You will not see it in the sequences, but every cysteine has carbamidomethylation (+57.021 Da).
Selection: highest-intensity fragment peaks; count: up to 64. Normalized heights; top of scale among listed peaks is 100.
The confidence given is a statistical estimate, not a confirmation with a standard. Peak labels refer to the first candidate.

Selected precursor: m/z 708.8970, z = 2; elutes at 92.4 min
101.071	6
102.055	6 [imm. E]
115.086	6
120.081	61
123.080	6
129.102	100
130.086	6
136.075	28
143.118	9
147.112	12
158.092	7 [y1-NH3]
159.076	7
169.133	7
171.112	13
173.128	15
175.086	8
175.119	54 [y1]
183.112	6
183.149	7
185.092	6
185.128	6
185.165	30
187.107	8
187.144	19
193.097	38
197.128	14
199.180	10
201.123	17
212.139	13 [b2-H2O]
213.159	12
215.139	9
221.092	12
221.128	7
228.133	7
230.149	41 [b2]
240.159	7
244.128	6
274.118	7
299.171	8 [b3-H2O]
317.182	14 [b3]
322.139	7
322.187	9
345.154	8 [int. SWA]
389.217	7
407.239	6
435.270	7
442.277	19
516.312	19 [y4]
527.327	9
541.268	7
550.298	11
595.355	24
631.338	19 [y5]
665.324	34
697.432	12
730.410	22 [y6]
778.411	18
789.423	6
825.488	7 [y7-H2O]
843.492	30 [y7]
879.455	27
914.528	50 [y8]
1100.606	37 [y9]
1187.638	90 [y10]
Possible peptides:
1. TKSWALVDVLER - almost certain, 99%
Formula: C64H105N17O19 | Calculated monoisotopic mass: 1415.7773 Da | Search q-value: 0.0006 | Neutral mass: 1415.779 Da | Order not fixed by the main ion series: T1-K2, V9-E11

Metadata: Digestion: trypsin. These spectra were measured on Q Exactive HF.